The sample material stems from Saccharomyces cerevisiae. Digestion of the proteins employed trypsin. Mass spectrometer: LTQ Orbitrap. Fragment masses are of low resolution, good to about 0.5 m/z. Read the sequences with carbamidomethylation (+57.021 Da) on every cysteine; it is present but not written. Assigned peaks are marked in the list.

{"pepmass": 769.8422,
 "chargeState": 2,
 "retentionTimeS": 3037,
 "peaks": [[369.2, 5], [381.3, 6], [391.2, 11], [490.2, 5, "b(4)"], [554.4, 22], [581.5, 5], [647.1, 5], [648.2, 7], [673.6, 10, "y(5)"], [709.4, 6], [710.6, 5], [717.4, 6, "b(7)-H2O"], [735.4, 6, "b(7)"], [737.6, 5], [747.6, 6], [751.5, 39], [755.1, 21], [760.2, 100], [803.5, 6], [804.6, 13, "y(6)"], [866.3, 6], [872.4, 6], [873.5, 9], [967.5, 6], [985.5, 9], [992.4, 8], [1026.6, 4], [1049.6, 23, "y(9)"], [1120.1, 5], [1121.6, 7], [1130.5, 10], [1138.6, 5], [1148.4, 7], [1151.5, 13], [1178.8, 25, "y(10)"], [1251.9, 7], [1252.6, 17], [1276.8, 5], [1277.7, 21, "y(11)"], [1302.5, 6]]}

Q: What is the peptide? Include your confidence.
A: TCVEGGMMLYSER(+6) 99%

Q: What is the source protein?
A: Vesicular-fusion protein SEC18 (SEC18, P18759), residues 522 to 534.